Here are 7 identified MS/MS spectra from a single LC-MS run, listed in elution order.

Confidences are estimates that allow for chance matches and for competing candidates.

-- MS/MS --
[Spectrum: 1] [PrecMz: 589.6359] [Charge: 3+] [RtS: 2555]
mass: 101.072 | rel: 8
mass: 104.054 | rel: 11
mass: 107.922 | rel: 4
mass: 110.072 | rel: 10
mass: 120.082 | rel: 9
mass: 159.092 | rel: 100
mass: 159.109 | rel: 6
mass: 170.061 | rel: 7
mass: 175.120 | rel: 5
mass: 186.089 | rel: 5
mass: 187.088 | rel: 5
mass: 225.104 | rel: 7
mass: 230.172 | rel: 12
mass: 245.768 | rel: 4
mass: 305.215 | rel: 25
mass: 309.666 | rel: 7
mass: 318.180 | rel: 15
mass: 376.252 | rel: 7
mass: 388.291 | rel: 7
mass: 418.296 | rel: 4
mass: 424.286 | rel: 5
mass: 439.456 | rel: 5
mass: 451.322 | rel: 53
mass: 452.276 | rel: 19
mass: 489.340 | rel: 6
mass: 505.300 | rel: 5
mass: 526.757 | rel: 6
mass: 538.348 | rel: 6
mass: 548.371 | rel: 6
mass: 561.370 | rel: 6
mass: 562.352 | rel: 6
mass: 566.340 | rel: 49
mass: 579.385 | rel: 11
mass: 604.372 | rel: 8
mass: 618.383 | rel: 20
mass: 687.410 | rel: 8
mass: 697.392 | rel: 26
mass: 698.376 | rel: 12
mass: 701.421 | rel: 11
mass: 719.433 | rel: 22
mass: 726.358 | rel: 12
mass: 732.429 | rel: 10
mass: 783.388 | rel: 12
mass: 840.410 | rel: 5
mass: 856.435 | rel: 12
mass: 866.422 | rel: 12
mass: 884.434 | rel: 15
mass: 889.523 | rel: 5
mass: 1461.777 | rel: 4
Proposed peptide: [TMTpro]-FNC[Carbamidomethyl]GTWMDK[TMTpro]
Certainty: 0.99
Other candidates: none close
Modified residues: a TMTpro tag on the N-terminus, carbamidomethylation on C3 and a TMTpro tag on K9; Protein: Glycogen debranching enzyme (Agl, F8VPN4); Neutral mass: 1765.886 Da
Explained peaks: y(1) at 451.322, y(2) at 566.340, y(3) at 697.392, b(1) at 452.276, b(3) at 726.358, b(4) at 783.388, b(5) at 884.434, b(5)-H2O at 866.422, a(1) at 424.286, a(5) at 856.435, imm(M) at 104.054, imm(F) at 120.082, imm(W) at 159.092, tag ion at 305.215

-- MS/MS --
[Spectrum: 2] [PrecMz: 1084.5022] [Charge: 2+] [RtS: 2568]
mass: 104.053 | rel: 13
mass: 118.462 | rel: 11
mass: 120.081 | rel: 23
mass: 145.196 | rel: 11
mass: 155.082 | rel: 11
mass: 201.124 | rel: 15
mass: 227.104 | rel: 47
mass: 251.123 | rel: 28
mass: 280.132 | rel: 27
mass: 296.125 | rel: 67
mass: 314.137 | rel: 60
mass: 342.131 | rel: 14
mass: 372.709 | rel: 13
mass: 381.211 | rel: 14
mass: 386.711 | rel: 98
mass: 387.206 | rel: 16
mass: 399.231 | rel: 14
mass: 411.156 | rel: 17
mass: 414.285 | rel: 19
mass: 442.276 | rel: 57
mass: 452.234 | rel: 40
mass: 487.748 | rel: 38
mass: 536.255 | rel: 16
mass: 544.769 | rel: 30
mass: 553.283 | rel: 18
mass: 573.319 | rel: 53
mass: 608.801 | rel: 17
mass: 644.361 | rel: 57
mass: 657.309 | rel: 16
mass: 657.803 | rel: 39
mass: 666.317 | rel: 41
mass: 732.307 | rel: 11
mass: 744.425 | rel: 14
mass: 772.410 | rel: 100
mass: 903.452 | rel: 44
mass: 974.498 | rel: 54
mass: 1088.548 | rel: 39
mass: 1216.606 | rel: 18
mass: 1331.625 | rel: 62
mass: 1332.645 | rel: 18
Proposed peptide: [TMTpro]-HMAQMANQDPESIMFN
Certainty: 0.99
Other candidates: none close
Modified residues: a TMTpro tag on the N-terminus; Protein: H(+)/Cl(-) exchange transporter 4 (Clcn4, Q61418); Neutral mass: 2166.990 Da
Explained peaks: y(2) at 280.132, b(1) at 442.276, b(2) at 573.319, b(3) at 644.361, b(4) at 772.410, b(5) at 903.452, b(6) at 974.498, b(7) at 1088.548, b(8) at 1216.606, b(8)++ at 608.801, b(9) at 1331.625, b(9)++ at 666.317, b(9)-H2O++ at 657.309, b(9)-NH3++ at 657.803, a(1) at 414.285, a(4) at 744.425, int. SI at 201.124, int. PE at 227.104, int. PES-H2O at 296.125, int. PES at 314.137, int. DPE at 342.131, imm(M) at 104.053, imm(F) at 120.081

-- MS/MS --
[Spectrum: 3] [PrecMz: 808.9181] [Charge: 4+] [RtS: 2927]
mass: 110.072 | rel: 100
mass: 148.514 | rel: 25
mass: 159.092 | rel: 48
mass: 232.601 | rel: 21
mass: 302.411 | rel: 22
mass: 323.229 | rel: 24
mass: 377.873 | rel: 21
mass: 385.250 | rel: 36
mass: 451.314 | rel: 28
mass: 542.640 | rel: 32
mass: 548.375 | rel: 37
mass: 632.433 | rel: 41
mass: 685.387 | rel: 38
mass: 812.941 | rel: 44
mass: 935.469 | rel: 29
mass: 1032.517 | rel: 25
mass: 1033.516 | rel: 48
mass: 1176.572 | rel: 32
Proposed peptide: [TMTpro]-LTLHYPTEHVEFWVGSPSTTEGWVR
Certainty: 0.90
Other candidates: none close
Modified residues: a TMTpro tag on the N-terminus; Protein: Basal cell adhesion molecule (Bcam, Q9R069); Neutral mass: 3231.643 Da
Explained peaks: y(8) at 935.469, y(9) at 1032.517, y(11) at 1176.572, b(3) at 632.433, b(4)++ at 385.250, b(11)++ at 812.941, imm(H) at 110.072, imm(W) at 159.092

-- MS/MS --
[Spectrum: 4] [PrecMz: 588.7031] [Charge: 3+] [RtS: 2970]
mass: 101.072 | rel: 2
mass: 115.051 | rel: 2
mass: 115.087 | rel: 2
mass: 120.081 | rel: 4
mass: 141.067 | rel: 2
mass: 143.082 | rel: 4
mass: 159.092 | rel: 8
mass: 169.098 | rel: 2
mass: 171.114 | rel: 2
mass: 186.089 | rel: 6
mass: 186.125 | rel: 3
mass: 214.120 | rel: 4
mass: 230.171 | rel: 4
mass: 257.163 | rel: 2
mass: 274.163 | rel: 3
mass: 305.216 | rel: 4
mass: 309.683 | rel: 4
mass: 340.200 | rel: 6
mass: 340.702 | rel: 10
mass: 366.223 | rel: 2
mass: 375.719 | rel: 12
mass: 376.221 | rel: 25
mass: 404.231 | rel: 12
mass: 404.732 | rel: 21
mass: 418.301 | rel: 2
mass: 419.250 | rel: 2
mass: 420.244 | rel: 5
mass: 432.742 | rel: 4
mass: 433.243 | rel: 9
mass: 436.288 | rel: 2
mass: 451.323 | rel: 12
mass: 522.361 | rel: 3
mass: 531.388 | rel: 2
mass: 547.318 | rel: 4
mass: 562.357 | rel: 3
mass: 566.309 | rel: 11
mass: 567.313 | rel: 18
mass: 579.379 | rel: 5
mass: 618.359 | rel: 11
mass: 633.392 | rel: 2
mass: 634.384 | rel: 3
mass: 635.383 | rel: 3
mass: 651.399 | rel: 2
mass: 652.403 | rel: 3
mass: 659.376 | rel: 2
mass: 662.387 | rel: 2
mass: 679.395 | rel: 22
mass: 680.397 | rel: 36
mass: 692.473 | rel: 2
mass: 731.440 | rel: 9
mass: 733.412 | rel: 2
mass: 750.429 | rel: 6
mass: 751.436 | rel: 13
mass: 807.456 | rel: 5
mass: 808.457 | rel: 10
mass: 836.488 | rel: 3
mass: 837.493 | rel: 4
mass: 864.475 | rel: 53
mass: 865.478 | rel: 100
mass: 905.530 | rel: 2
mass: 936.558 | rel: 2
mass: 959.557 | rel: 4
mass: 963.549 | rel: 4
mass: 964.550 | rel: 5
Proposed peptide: [TMTpro]-NQALVELLQK[TMTpro]
Certainty: 0.90
Other candidates: none close
Modified residues: a TMTpro tag on the N-terminus and a TMTpro tag on K10; Protein: Rho guanine nucleotide exchange factor 2 (Arhgef2, Q60875); Neutral mass: 1763.087 Da
Explained peaks: y(1) at 451.323, y(2) at 579.379, y(3) at 692.473, b(1) at 419.250, b(2) at 547.318, b(3) at 618.359, b(4) at 731.440, b(6) at 959.557, y(2)-NH3 at 562.357, imm(Q) at 101.072, tag ion at 305.216

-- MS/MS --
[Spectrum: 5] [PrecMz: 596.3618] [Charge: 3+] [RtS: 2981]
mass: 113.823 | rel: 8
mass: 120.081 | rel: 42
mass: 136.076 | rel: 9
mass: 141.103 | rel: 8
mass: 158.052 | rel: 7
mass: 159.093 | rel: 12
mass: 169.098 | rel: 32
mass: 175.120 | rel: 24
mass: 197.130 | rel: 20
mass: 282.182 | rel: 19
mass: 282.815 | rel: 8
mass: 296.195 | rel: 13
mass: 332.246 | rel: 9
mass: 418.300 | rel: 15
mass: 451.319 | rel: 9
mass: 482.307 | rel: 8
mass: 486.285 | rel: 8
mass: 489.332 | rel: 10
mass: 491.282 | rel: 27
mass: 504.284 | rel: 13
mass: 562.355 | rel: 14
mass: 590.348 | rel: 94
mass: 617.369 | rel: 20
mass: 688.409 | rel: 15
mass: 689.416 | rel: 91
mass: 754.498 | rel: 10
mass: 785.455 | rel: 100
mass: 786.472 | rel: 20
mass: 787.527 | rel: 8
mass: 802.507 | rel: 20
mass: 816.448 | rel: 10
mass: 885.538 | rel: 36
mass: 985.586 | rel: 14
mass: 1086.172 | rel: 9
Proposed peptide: [TMTpro]-EGVVITVPAIISER
Certainty: 0.99
Other candidates: none close
Modified residues: a TMTpro tag on the N-terminus; Protein: Synaptosomal-associated protein 47 (Snap47, Q8R570); Neutral mass: 1786.064 Da
Explained peaks: y(1) at 175.120, y(4) at 504.284, y(5) at 617.369, y(6) at 688.409, y(7) at 785.455, y(9) at 985.586, b(2) at 491.282, b(3) at 590.348, b(4) at 689.416, b(5) at 802.507, b(6)-H2O at 885.538, a(3) at 562.355, int. PA-CO at 141.103, int. PA at 169.098, int. VP at 197.130, int. PAI at 282.182

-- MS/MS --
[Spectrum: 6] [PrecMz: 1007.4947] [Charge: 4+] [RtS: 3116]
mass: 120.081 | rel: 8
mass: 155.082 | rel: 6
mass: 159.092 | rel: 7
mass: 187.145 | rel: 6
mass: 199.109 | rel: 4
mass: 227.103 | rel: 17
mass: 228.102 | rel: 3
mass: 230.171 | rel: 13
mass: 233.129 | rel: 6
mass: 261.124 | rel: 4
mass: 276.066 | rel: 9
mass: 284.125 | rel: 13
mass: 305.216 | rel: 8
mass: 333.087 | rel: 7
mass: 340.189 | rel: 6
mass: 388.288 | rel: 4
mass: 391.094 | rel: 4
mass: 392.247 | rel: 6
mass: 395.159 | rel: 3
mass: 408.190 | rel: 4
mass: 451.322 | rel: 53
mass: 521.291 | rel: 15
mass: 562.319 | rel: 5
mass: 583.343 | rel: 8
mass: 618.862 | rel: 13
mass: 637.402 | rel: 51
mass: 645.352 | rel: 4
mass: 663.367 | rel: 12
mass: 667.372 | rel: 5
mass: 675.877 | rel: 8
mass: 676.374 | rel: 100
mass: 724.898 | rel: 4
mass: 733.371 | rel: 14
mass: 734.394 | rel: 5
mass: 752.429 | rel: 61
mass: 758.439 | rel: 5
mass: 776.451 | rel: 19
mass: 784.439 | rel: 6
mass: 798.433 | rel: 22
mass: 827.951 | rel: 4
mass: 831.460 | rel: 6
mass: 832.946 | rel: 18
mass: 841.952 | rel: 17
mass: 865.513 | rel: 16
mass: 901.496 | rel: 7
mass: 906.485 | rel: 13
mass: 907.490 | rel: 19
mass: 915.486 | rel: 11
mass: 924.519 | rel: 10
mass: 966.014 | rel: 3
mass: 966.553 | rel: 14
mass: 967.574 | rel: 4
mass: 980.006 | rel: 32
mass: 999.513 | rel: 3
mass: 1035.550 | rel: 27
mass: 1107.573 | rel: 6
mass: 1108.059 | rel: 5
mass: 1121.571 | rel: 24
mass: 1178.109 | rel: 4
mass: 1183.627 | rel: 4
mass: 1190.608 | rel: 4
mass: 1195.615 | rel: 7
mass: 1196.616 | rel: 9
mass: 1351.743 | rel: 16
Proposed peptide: [TMTpro]-SEPDK[TMTpro]ADPFSFEGPEIVDC[Carbamidomethyl]DGC[Carbamidomethyl]TIDWK[TMTpro]
Certainty: 0.99
Other candidates: none close
Modified residues: a TMTpro tag on the N-terminus, a TMTpro tag on K5, carbamidomethylation on C19, carbamidomethylation on C22 and a TMTpro tag on K27; Protein: Nucleosome assembly protein 1-like 4 (Nap1l4, Q78ZA7); Neutral mass: 4025.950 Da
Explained peaks: y(1) at 451.322, y(2) at 637.402, y(3) at 752.429, y(4) at 865.513, y(5) at 966.553, b(1) at 392.247, b(2) at 521.291, b(4) at 733.371, b(5)++ at 583.343, b(6)++ at 618.862, b(7) at 1351.743, b(7)++ at 676.374, b(8)++ at 724.898, b(9)++ at 798.433, b(10)++ at 841.952, b(11)++ at 915.486, b(12)++ at 980.006, b(15)++ at 1121.571, b(16)++ at 1178.109, b(7)-H2O++ at 667.372, b(10)-H2O++ at 832.946, b(11)-H2O++ at 906.485, b(13)-H2O++ at 999.513, int. GP at 155.082, int. EP-CO at 199.109, int. EP at 227.103, int. DC[Carbamidomethyl] at 276.066, int. ADP at 284.125, int. C[Carbamidomethyl]DG at 333.087, int. PEI at 340.189, int. DC[Carbamidomethyl]D at 391.094, int. PDK[TMTpro]AD at 831.460, imm(F) at 120.081, imm(W) at 159.092, tag ion at 305.216

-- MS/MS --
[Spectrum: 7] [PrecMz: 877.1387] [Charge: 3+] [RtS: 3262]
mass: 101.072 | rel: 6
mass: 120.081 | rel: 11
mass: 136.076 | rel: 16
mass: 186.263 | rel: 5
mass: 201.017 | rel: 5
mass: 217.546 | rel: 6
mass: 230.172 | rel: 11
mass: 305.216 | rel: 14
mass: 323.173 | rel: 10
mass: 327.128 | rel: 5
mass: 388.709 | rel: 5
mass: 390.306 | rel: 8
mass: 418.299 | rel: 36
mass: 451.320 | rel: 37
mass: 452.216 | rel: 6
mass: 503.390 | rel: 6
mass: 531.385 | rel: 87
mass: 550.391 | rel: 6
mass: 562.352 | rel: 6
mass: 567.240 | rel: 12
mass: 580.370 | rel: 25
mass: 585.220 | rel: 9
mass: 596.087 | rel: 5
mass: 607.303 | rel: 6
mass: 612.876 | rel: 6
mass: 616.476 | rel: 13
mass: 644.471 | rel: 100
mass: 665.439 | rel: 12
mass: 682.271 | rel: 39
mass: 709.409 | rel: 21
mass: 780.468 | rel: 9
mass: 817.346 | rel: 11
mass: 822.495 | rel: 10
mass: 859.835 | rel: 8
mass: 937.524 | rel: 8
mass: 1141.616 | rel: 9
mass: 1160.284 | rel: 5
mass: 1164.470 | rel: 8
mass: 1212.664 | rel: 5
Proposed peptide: [TMTpro]-LLIPPQEDDYGFDLEEK[TMTpro]
Certainty: 0.99
Other candidates: none close
Modified residues: a TMTpro tag on the N-terminus and a TMTpro tag on K17; Protein: Phosphatidylinositol 3,4,5-trisphosphate-dependent Rac exchanger 1 protein (Prex1, Q69ZK0); Neutral mass: 2628.394 Da
Explained peaks: y(1) at 451.320, y(2) at 580.370, y(3) at 709.409, y(4) at 822.495, y(5) at 937.524, y(7) at 1141.616, b(1) at 418.299, b(2) at 531.385, b(3) at 644.471, y(2)-H2O at 562.352, a(1) at 390.306, a(2) at 503.390, a(3) at 616.476, int. PPQ at 323.173, int. PPQE at 452.216, int. PQEDD at 585.220, int. PPQEDD at 682.271, imm(Q) at 101.072, imm(F) at 120.081, imm(Y) at 136.076, tag ion at 305.216

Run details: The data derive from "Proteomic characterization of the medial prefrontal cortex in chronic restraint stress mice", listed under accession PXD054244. Material from Mus musculus was analysed. Experimental condition: material: medial prefrontal cortex. The proteins underwent trypsin digestion. The data come from Orbitrap Fusion Lumos.